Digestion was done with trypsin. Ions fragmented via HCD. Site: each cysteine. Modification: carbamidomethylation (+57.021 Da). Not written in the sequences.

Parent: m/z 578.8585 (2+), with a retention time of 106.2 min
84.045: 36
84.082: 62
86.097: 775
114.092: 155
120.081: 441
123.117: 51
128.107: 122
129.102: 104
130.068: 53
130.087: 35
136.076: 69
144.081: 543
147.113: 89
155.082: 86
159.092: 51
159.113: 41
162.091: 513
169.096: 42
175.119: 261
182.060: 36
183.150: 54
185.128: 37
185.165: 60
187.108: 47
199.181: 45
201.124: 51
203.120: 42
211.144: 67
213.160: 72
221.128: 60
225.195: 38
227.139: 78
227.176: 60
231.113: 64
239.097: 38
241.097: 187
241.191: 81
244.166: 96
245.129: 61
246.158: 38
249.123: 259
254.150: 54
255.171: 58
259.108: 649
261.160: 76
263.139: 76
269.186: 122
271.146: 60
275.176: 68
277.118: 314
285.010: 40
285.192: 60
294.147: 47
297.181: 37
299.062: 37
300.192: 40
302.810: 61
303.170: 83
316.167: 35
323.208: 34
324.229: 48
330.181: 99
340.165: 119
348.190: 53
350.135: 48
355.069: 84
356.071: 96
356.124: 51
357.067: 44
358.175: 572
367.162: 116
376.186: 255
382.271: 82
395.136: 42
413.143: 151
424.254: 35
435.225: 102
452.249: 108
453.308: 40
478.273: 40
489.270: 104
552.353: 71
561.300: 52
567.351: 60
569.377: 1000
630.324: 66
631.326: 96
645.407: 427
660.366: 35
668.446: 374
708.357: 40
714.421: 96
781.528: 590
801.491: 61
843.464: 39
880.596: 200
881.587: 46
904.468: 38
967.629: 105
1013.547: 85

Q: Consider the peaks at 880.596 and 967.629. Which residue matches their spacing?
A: A gap of 87.033 fits serine (S), residue mass 87.032.

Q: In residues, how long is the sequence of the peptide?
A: Number of residues: 10.

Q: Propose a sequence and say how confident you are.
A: (ac)-FSVLVPLLAR
Confidence in the match: high

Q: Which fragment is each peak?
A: immonium L/I 86.097 | immonium F 120.081 | internal SV-CO 159.113 | a1 162.091 | internal SV-H2O 169.096 | y1 175.119 | internal PL-CO 183.150 | internal LA 185.128 | internal VL-CO 185.165 | internal SV 187.108 | internal LL-CO 199.181 | internal PL 211.144 | internal VL 213.160 | internal LL 227.176 | y2 246.158 | a2 249.123 | b2-H2O 259.108 | b2 277.118 | y5(2+) 285.192 | internal SVL 300.192 | internal PLL 324.229 | a3 348.190 | b3-H2O 358.175 | b3 376.186 | b4 489.270 | y5-NH3 552.353 | y5 569.377 | y6 668.446 | y7 781.528 | y8 880.596 | y9 967.629

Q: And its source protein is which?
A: Peroxisomal coenzyme A diphosphatase NUDT7 (Nudt7, Q99P30), residues 40 to 49.

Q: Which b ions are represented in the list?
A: b2, b3 and b4.

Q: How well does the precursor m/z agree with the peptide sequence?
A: Theory gives m/z 578.8581; the error is then +0.7 ppm.